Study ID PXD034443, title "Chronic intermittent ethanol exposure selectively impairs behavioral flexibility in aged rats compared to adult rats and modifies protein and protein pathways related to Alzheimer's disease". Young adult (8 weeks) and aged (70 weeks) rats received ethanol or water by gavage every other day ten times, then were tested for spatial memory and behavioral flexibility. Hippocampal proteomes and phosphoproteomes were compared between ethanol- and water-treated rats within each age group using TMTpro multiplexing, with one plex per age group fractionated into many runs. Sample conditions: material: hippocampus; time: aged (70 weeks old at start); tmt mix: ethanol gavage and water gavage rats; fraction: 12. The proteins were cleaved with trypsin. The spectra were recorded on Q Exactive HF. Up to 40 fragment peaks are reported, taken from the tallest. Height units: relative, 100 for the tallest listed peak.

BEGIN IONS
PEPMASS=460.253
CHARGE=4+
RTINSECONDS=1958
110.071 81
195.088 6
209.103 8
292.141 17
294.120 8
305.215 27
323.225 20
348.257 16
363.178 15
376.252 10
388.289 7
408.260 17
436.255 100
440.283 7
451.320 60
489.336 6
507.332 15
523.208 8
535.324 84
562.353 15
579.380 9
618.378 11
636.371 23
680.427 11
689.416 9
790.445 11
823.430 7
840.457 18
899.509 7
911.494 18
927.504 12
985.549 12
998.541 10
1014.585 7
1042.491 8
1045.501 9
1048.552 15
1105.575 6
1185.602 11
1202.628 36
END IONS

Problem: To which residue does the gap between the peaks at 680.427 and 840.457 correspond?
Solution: A difference of 160.030 is observed; it matches cysteine (C) with carbamidomethylation, residue mass 160.031.

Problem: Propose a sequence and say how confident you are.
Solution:
  (tmtpro)-MVTPGHAC(cam)TQK(tmtpro) - very high

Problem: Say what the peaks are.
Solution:
y1 451.320
y2 579.380
y3 680.427
y4 840.457
y5 911.494
y6 1048.552
y7 1105.575
y8 1202.628
b1 436.255
b2 535.324
b3 636.371
b5 790.445
b6 927.504
b7 998.541
y2-NH3 562.353
y4-NH3 823.430
y8-NH3 1185.602
a1 408.260
a2 507.332
a6 899.509
GH internal 195.088
HA internal 209.103
PGH internal 292.141
PGHA internal 363.178
PGHAC(cam) internal 523.208
imm(H) 110.071
intact tag 305.215

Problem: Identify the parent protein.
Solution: Fructose-bisphosphate aldolase A (Aldoa, P05065), residues 233 to 243 (not unique: other genes encoding it, 1).

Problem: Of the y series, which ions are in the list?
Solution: y1, y2, y3, y4, y5, y6, y7 and y8.

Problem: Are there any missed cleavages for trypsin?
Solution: Count: 0.

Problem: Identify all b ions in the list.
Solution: b1, b2, b3, b5, b6 and b7.